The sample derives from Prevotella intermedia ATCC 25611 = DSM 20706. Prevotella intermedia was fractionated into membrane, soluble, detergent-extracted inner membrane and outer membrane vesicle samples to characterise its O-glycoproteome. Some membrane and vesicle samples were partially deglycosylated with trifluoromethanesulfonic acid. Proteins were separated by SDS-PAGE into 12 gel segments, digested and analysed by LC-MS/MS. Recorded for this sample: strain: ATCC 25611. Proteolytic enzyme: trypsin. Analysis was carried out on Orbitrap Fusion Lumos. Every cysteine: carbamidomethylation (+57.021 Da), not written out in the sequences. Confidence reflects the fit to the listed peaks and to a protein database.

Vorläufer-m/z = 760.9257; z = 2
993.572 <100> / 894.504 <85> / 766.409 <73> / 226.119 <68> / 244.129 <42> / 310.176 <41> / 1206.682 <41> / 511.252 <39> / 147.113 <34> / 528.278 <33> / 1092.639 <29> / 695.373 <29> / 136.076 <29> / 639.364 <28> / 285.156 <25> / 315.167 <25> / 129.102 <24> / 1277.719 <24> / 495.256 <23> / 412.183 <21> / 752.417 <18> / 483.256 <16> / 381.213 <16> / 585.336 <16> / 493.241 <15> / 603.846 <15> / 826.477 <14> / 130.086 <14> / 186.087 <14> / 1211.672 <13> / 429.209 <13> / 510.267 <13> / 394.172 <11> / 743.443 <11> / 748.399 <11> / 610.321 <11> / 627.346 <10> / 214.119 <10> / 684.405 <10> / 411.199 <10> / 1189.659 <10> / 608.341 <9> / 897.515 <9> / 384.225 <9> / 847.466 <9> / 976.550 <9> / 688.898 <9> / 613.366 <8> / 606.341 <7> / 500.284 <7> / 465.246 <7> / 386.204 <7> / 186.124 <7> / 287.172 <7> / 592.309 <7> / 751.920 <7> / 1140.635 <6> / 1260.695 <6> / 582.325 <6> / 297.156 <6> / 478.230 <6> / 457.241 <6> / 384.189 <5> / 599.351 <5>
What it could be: {"GSVANVVKASLNAYK": "99%"}
Mods: none
Mass error: +0.7 ppm
Cleavages seen: 13 of 14
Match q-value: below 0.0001
Neutral mass: 1519.837 Da
Residues the ladder does not order: G1-S2
Fragment matches: 993.572 [y9] | 894.504 [y8] | 766.409 [y7] | 226.119 [b3-18] | 244.129 [b3] | 310.176 [y2] | 1206.682 [y11] | 511.252 [b6-17] | 147.113 [y1] | 528.278 [b6] | 1092.639 [y10] | 695.373 [y6] | 136.076 [imm(Y)] | 639.364 [y12(2+)] | 285.156 [int VAN] | 315.167 [b4] | 129.102 [y1-18] | 1277.719 [y12] | 495.256 [y4] | 412.183 [b5-17] | 752.417 [precursor-17(2+)] | 381.213 [y3] | 603.846 [y11(2+)] | 826.477 [b9] | 130.086 [y1-17] | 186.087 [int AN] | 1211.672 [b13] | 429.209 [b5] | 510.267 [b6-18] | 748.399 [y7-18] | 610.321 [b7-17] | 627.346 [b7] | 214.119 [int NV] | 411.199 [b5-18] | 1189.659 [y11-17] | 608.341 [y5] | 384.225 [int VANV] | 976.550 [y9-17] | 688.898 [y13(2+)] | 606.341 [b13(2+)] | 500.284 [a6] | 386.204 [int ASLN] | 186.124 [int NV-28] | 287.172 [a4] | 751.920 [precursor-18(2+)] | 1140.635 [b12] | 1260.695 [y12-17] | 297.156 [b4-18] | 478.230 [y4-17] | 599.351 [a7]